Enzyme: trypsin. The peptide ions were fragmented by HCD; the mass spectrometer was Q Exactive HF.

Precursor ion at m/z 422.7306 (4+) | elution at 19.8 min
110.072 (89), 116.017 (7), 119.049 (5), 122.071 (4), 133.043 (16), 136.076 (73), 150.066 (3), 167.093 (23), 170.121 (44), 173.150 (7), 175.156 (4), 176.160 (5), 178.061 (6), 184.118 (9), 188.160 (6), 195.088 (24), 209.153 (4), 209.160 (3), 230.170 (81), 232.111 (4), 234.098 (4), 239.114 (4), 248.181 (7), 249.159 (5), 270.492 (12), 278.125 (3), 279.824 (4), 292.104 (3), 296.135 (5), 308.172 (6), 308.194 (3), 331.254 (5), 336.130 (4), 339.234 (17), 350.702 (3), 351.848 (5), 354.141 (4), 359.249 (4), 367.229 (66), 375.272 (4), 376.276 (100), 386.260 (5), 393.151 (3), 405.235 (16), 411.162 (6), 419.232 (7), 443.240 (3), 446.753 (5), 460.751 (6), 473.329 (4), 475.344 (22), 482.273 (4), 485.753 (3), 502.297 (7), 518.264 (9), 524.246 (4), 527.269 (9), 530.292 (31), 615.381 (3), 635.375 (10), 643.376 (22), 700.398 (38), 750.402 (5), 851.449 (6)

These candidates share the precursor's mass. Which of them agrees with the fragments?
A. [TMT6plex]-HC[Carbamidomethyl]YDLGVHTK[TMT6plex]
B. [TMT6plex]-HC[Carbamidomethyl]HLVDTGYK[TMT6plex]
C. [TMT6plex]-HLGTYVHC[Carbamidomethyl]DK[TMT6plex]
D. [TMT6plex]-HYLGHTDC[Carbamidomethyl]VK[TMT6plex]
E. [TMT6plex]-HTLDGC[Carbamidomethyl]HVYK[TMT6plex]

D, namely [TMT6plex]-HYLGHTDC[Carbamidomethyl]VK[TMT6plex].

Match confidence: 0.99
Peak annotations:
376.276 → y1
475.344 → y2
635.375 → y3
750.402 → y4
851.449 → y5
367.229 → b1
184.118 → b1^2
530.292 → b2
643.376 → b3
700.398 → b4
350.702 → b4^2
419.232 → b5^2
279.824 → b5^3
527.269 → b7^2
351.848 → b7^3
359.249 → y1-NH3
485.753 → y6-H2O^2
460.751 → b6-H2O^2
518.264 → b7-H2O^2
339.234 → a1
502.297 → a2
615.381 → a3
167.093 → internal-GH-CO
195.088 → internal-GH
239.114 → internal-HT
278.125 → internal-GHT-H2O
296.135 → internal-GHT
308.172 → internal-LGH
336.130 → internal-HTD-H2O
354.141 → internal-HTD
411.162 → internal-GHTD
110.072 → imm. H
133.043 → imm. C(cam)
136.076 → imm. Y
230.170 → intact tag